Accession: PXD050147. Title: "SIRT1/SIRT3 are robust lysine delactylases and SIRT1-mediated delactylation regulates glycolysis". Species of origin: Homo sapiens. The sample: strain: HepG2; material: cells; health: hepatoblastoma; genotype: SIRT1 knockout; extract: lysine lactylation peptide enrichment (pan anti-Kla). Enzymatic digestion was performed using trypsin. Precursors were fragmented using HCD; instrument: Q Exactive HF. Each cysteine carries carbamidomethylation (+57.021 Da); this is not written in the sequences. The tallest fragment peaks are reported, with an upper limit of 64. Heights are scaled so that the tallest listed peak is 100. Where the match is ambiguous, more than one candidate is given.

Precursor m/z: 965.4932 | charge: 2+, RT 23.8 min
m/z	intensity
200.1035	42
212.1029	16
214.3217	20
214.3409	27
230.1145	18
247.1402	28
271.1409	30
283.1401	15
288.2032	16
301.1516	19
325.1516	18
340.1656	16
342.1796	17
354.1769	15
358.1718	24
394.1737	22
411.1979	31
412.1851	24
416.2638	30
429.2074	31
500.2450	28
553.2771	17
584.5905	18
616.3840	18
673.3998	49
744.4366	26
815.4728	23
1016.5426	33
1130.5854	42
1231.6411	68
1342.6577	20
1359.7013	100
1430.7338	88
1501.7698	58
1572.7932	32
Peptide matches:
* SAAQAAAQTNSNAAGK(+72.02)QLR (prob. 75%)
Marked peaks:
1359.70	y12
1430.73	y13
1231.64	y11
1501.77	y14
673.40	y5
1130.59	y10
200.10	internal AQ
1016.54	y9
1572.79	y15
429.21	b5
411.20	b5-H2O
416.26	y3
271.14	internal AAQ
500.25	b6
744.44	y6
412.19	b5-NH3
358.17	b4
815.47	y7
1342.66	y12-NH3
301.15	internal AQT
230.11	b3
616.38	y4
342.18	internal AAQA
553.28	b7-H2O
212.10	b3-H2O
288.20	y2
340.17	b4-H2O
283.14	internal AQT-H2O